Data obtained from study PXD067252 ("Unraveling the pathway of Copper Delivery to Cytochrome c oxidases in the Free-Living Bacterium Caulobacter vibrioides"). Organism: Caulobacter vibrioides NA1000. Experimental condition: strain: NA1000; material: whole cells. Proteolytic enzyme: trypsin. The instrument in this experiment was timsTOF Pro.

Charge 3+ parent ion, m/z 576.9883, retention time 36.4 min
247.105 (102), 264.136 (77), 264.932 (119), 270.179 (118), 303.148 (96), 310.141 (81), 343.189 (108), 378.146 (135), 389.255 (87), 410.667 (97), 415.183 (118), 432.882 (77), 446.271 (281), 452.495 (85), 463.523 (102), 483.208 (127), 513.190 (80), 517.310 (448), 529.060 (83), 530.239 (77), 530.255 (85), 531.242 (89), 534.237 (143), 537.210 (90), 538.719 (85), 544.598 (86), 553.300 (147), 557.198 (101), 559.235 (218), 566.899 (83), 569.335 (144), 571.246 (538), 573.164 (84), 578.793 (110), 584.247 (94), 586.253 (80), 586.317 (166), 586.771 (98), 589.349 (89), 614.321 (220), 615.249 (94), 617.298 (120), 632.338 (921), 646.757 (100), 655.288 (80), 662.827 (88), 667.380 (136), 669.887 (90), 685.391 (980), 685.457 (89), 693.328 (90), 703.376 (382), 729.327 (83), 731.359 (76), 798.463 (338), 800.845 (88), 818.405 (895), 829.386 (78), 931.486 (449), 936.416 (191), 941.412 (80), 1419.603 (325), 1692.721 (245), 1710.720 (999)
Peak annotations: y3+ at 389.255, y4+ at 446.271, y5+ at 517.310, y6+ at 632.338, y7+ at 703.376, y8+ at 818.405, y9+ at 931.486, b7+ at 685.391, b8+ at 798.463, y6-H2O+ at 614.321, y7-H2O++ at 343.189, b7-H2O+ at 667.380, internal LDAD at 415.183
Plausible peptides:
#1 VKDGATLILDADAGTLR, 0.99
Mods: none
Error: +0.8 ppm
Bond coverage: 8 of 16
Neutral mass: 1727.943 Da
Order taken from the database: V1-L7, T15-R17